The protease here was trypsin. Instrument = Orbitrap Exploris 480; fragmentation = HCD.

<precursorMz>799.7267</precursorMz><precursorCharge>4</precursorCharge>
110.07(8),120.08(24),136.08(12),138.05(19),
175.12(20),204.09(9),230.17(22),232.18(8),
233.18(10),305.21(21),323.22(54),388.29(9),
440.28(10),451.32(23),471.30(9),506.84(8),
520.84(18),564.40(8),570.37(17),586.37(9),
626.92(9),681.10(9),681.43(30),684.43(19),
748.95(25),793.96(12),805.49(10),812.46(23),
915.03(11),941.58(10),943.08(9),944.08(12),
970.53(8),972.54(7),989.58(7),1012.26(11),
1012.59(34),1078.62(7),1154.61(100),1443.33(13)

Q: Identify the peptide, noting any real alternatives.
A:
1) [TMTpro]-K[TMTpro]FGVVLDEIK[TMTpro]PSSAPELQAVR, probability 99%

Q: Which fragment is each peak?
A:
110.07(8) unassigned,120.08(24) imm F,136.08(12) unassigned,138.05(19) unassigned,
175.12(20) y1,204.09(9) unassigned,230.17(22) unassigned,232.18(8) unassigned,
233.18(10) unassigned,305.21(21) cleaved tag,323.22(54) unassigned,388.29(9) unassigned,
440.28(10) unassigned,451.32(23) unassigned,471.30(9) b3 2+,506.84(8) unassigned,
520.84(18) b4 2+,564.40(8) unassigned,570.37(17) b5 2+,586.37(9) y5,
626.92(9) b6 2+,681.10(9) unassigned,681.43(30) b10 3+,684.43(19) b7 2+,
748.95(25) b8 2+,793.96(12) y12 2+,805.49(10) b9 2+,812.46(23) y7,
915.03(11) y14 2+,941.58(10) unassigned,943.08(9) unassigned,944.08(12) unassigned,
970.53(8) y9,972.54(7) y15 2+,989.58(7) unassigned,1012.26(11) unassigned,
1012.59(34) unassigned,1078.62(7) y17 2+,1154.61(100) y11,1443.33(13) unassigned

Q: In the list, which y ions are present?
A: y1, y5, y7, y9, y11, y12, y14, y15 and y17.

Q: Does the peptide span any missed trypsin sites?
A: Missed cleavage count: 1; located after K1.

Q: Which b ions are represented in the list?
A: b3, b4, b5, b6, b7, b8, b9 and b10.